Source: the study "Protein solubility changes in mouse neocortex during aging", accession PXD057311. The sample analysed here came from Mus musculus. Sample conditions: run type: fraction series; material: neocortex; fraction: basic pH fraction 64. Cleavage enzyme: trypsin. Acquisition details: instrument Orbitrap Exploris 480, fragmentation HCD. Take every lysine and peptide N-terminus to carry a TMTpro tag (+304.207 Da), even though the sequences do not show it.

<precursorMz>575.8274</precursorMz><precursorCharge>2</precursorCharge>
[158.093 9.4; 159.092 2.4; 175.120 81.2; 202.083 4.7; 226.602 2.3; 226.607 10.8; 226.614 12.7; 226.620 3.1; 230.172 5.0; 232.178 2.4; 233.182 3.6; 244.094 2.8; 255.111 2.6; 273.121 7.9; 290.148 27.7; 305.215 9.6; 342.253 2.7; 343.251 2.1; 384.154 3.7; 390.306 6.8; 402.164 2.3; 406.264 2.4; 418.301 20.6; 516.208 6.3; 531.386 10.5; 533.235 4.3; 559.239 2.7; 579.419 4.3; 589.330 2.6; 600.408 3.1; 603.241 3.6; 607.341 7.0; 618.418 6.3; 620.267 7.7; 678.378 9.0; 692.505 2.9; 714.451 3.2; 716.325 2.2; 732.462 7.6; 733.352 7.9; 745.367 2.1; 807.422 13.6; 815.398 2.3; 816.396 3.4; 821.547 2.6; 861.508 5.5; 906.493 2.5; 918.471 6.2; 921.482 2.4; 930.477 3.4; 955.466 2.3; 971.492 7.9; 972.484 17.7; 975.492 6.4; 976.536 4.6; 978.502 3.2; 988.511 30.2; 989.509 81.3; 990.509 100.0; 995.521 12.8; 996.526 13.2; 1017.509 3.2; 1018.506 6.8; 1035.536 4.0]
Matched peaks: 175.120 y1 | 290.148 y2 | 533.235 y4 | 620.267 y5 | 733.352 y6 | 418.301 b1 | 531.386 b2 | 618.418 b3 | 732.462 b4 | 861.508 b5 | 976.536 b6 | 158.093 y1-17 | 273.121 y2-17 | 402.164 y3-17 | 516.208 y4-17 | 603.241 y5-17 | 716.325 y6-17 | 600.408 b3-18 | 714.451 b4-18 | 390.306 a1 | 305.215 cleaved tag
Sequence: LLSNEDR, uncertain, 50%; alternatively ILSNEDR, uncertain, 50%
These differ only by I and L, which have the same mass.
Observed mass: 1149.640 Da